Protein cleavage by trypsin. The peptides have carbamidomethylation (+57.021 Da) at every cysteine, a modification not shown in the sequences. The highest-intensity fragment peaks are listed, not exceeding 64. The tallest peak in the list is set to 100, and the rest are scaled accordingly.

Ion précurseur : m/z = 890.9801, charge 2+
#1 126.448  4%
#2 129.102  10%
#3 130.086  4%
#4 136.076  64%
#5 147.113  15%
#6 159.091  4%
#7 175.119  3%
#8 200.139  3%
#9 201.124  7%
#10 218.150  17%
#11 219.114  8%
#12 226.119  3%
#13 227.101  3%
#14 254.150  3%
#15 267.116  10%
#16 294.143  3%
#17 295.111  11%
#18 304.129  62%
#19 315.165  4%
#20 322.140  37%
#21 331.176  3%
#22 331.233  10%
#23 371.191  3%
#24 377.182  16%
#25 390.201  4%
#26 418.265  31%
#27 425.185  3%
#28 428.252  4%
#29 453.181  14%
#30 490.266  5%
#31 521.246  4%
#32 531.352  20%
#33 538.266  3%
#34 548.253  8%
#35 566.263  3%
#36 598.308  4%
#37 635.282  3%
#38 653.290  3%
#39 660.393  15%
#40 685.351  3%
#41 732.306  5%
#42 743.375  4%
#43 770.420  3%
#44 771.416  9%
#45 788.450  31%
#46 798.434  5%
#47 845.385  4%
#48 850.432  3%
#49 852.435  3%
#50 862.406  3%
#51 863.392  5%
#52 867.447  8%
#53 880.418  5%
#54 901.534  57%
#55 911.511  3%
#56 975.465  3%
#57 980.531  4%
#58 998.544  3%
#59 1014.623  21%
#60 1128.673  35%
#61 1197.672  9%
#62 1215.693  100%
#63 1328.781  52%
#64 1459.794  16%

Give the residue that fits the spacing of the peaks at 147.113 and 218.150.
The gap amounts to 71.037; the matching residue is alanine (A) at residue mass 71.037.

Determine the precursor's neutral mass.
It comes to 1779.946 Da, via (m/z − 1.00728) × 2.

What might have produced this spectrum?
GTYMLSNLLQELSLAK [0.99]

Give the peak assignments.
y11	1215.693
Y immonium	136.076
b3-18	304.129
y8	901.534
y12	1328.781
b3	322.140
y10	1128.673
y4	418.265
y7	788.450
y9	1014.623
y5	531.352
y2	218.150
y1	147.113
y6	660.393
b4	453.181
internal-YM	295.111
internal-YM-28	267.116
y3	331.233
y1-18	129.102
y11-18	1197.672
y7-17	771.416
b5-18	548.253
y2-17	201.124
b8	880.418
b8-17	863.392
internal-LSN	315.165
y1-17	130.086
internal-LSNL	428.252
b6-18	635.282
b6	653.290
b5	566.263
y2-18	200.139
a3	294.143
b8-18	862.406
a5	538.266
a4	425.185
internal-LQE	371.191

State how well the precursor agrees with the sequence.
Computed m/z 890.9793, giving +0.9 ppm error.

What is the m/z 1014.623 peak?
Ion: y9. m/z: 1014.623. Corresponds to the last 9 residues (LLQELSLAK), charge 1+.